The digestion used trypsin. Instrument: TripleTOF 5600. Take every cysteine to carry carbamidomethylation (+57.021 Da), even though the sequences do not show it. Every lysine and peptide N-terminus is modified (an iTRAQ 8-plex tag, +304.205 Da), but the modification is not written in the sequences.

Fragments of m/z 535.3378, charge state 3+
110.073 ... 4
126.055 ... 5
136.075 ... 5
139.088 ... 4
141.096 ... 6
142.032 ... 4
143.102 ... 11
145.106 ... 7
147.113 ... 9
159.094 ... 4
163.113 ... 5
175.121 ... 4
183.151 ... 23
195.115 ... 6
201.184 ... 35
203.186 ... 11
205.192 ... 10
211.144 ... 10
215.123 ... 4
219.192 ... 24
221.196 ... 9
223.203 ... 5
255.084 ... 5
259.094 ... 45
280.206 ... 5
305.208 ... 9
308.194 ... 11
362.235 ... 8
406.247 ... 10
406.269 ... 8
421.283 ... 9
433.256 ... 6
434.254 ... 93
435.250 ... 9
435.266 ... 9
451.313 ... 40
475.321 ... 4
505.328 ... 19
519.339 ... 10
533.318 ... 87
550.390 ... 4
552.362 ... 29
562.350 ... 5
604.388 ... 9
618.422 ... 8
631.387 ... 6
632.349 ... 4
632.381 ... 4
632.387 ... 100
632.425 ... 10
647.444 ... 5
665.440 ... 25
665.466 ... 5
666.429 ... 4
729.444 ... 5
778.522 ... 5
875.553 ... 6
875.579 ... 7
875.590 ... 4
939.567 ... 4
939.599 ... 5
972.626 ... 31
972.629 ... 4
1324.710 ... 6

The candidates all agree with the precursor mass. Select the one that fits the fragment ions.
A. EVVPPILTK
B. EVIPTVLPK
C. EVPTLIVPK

A

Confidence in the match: 0.99
Identified fragments: 451.313 [y1], 552.362 [y2], 665.440 [y3], 778.522 [y4], 875.590 [y5], 972.629 [y6], 434.254 [b1], 533.318 [b2], 632.387 [b3], 729.444 [b4], 939.567 [b6], 647.444 [y3-H2O], 505.328 [a2], 604.388 [a3], 211.144 [internal PI], 308.194 [internal PPI], 305.208 [tag ion]